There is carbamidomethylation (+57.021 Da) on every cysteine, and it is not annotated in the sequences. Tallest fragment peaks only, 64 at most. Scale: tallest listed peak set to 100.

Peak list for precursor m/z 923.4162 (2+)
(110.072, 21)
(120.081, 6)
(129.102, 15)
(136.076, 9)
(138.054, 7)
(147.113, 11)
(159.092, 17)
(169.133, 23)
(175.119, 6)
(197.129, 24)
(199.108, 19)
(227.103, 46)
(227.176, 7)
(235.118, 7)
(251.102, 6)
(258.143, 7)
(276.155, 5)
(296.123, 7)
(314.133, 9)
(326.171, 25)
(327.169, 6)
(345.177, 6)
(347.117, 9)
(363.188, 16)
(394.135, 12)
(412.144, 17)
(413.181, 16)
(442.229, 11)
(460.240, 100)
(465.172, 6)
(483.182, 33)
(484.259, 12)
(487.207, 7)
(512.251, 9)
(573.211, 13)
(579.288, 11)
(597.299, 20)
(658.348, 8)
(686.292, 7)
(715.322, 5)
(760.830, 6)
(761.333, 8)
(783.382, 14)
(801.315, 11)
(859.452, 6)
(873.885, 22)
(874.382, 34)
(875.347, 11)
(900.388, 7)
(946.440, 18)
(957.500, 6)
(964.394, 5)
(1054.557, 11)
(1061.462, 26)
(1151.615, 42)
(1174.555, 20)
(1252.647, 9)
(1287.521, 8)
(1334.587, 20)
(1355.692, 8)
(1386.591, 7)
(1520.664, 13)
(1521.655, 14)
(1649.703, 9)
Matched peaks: 147.113 y(1)+, 276.155 y(2)+, 363.188 y(3)+, 460.240 y(4)+, 597.299 y(5)+, 783.382 y(6)+, 946.440 y(7)+, 1061.462 y(8)+, 1174.555 y(9)+, 1334.587 y(10)+, 1520.664 y(11)+, 760.830 y(11)++, 1649.703 y(12)+, 873.885 y(13)++, 197.129 b(2)+, 326.171 b(3)+, 512.251 b(4)+, 900.388 b(7)+, 1386.591 b(10)+, 129.102 y(1)-H2O+, 258.143 y(2)-H2O+, 345.177 y(3)-H2O+, 442.229 y(4)-H2O+, 579.288 y(5)-H2O+, 169.133 a(2)+, 484.259 a(4)+, 199.108 internal-PE-CO, 227.103 internal-PE, 235.118 internal-HP, 296.123 internal-PSE-H2O, 314.133 internal-PSE, 347.117 internal-WC, 413.181 internal-PEW, 487.207 internal-YWH, 573.211 internal-PEWC, 686.292 internal-PEWCL, 110.072 immonium H, 136.076 immonium Y, 159.092 immonium W, 761.333 y(11)++ M+1, 874.382 y(13)++ M+1, 1521.655 y(11)+ M+1
Assignment: VPEWCLDYWHPSEK
Confidence: 99%
Molecular formula: C86H116N20O24S
Calculated mass: 1844.8192 Da
Mass error: -0.7 ppm
Share of listed intensity explained: 75%
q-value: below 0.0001
Source protein: NADH dehydrogenase [ubiquinone] 1 beta subcomplex subunit 9 (Ndufb9, Q9CQJ8)

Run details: Sample organism: Mus musculus. Recorded for this sample: genotype: wild type; material: kidney; extract: integral membrane fraction (carbonate-extracted); time: adult. Peptides were produced with trypsin as the protease.